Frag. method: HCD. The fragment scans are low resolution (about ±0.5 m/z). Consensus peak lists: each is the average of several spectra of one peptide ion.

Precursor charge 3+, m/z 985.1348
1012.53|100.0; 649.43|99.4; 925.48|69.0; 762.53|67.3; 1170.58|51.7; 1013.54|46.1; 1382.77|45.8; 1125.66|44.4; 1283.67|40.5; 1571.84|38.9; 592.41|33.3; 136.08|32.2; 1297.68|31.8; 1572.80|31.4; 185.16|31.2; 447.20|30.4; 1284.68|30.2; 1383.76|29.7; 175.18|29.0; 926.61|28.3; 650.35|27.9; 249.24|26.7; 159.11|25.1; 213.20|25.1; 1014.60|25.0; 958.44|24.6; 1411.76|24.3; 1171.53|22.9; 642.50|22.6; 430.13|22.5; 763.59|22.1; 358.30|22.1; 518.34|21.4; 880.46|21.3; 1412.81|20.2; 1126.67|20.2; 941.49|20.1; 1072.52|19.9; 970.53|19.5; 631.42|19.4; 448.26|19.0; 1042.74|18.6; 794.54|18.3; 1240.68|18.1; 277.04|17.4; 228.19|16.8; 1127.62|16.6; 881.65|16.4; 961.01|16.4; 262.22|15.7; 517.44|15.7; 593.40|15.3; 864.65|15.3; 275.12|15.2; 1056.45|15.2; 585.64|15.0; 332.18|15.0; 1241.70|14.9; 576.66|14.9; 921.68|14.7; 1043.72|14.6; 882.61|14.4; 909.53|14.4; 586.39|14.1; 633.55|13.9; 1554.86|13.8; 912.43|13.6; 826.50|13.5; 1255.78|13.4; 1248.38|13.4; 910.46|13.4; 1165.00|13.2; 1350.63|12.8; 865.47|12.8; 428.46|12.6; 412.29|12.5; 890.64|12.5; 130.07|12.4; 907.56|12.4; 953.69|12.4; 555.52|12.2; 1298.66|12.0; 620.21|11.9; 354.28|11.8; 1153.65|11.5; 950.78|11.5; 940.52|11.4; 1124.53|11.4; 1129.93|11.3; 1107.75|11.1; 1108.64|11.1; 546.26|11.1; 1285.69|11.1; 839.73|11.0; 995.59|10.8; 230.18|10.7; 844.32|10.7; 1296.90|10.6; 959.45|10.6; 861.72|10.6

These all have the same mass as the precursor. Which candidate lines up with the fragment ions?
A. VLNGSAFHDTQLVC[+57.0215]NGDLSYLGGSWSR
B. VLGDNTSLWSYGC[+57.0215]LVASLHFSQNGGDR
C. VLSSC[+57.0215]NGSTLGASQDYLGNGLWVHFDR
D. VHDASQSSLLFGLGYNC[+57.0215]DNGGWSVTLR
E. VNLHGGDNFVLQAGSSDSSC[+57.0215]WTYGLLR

A, sequence VLNGSAFHDTQLVC[+57.0215]NGDLSYLGGSWSR. Count of matched b and y ions: 24 for A, 6 for B, 4 for C, 6 for D and 4 for E.

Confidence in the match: near certain
Marked peaks:
175.18: y1
262.22: y2
448.26: y3
592.41: y5
649.43: y6
762.53: y7
925.48: y8
1012.53: y9
1125.66: y10
1240.68: y11
1297.68: y12
1411.76: y13
1571.84: y14
213.20: b2
826.50: b8
941.49: b9
1170.58: b11
1283.67: b12
642.50: b12++
1382.77: b13
518.34: y4-NH3
185.16: a2
136.08: imm. Y
159.11: imm. W
593.40: y5 isotope
650.35: y6 isotope
763.59: y7 isotope
926.61: y8 isotope
1013.54: y9 isotope
1126.67: y10 isotope
1171.53: b11 isotope
1241.70: y11 isotope
1284.68: b12 isotope
1298.66: y12 isotope
1383.76: b13 isotope
1412.81: y13 isotope
1572.80: y14 isotope